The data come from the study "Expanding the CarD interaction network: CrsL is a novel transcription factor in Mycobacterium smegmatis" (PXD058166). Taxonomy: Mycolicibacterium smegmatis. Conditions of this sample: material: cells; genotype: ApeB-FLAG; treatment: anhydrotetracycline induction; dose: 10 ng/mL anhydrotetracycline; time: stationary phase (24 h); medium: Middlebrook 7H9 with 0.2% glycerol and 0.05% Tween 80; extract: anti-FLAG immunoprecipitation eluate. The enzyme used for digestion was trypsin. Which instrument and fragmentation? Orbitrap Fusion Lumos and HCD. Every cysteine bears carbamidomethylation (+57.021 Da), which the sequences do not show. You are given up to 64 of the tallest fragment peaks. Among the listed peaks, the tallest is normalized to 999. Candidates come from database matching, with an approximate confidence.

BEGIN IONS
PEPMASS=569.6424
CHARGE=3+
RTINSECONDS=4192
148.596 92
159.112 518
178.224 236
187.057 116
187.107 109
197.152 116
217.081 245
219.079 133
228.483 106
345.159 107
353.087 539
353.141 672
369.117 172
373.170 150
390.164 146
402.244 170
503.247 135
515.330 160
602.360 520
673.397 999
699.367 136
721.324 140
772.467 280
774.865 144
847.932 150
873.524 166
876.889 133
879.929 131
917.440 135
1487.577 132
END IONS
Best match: MSPYEILTVASLVQR (prob. 99%)
Formula: C76H127N19O23S | Calculated monoisotopic mass: 1705.9073 Da | Error: -1.1 ppm | Intensity explained: 43% | Backbone bonds with an ion: 8 of 14 | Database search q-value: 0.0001 | Protein match: Endolytic murein transglycosylase (mltG, A0QWQ6) | Position in protein: 278-292 | Species: Mycolicibacterium smegmatis | Measured neutral mass: 1705.905 Da
Fragment ions: 673.40 (y6+), 602.36 (y5+), 772.47 (y7+), 402.24 (y3+), 873.52 (y8+), 515.33 (y4+), 390.16 (int. PYE), 721.32 (b6+), 503.25 (int. PYEI), 917.44 (b8-H2O+), 219.08 (b2+)